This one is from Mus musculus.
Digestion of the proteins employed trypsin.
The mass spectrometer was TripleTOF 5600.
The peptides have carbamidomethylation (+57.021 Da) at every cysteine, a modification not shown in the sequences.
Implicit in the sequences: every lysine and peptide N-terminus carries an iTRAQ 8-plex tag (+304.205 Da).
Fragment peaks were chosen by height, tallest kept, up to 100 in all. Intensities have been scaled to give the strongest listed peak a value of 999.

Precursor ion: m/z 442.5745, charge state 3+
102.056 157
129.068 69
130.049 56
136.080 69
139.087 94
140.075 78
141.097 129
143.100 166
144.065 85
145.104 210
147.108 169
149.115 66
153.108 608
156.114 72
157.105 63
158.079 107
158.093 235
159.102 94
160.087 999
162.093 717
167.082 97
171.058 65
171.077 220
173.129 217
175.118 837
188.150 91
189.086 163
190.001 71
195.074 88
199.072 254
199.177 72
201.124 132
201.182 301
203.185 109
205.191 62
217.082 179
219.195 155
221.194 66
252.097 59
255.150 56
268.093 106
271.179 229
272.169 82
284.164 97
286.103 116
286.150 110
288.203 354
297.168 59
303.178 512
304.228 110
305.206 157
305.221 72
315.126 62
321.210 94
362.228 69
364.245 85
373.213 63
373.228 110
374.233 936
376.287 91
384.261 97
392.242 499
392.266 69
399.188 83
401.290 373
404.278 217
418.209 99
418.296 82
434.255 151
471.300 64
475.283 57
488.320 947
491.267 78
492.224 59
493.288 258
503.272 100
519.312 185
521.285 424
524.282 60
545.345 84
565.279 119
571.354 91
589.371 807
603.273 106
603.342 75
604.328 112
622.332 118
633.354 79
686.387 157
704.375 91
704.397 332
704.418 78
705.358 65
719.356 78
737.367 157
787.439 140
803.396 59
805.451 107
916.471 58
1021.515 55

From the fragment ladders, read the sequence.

Converting the precursor at m/z 442.5745 (3+) to neutral mass gives 1324.702 Da.

y series, read from the C-terminus, beginning at water plus a proton (19.018):
y1 175.118: +156.100 = R
y2 288.203: +113.085 = L/I
y3 401.290: +113.087 = L/I
y4 488.320: +87.030 = S
y5 589.371: +101.051 = T
y6 704.397: +115.026 = D
y7 805.451: +101.054 = T
MH+ minus the last y ion: 520.26 = a stretch that the mass alone does not identify

From the N-terminus, the b series, with one proton (1.007) as its origin:
b1 392.242: +391.235 = S with the terminal +304.21
b2 521.285: +129.043 = E
b3 622.332: +101.047 = T
b4 737.367: +115.035 = D

For the matched peptide, SETDTSLIR, the calculated mass is 1324.714 Da. The steps do not tell L from I, so the letters chosen there are not shown by the ladders.

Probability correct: 99%
Fragment ions:
488.32  y_4
175.12  y_1
589.37  y_5
392.24  b_1
521.29  b_2
401.29  y_3
288.20  y_2
704.40  y_6
493.29  a_2
158.09  y_1-17
271.18  y_2-17
102.06  Imm-E
737.37  b_4
686.39  y_6-18
787.44  y_7-18
622.33  b_3
604.33  b_3-18
805.45  y_7
503.27  b_2-18
384.26  y_3-17
571.35  y_5-18
364.25  a_1
719.36  b_4-18
471.30  y_4-17
916.47  y_8-18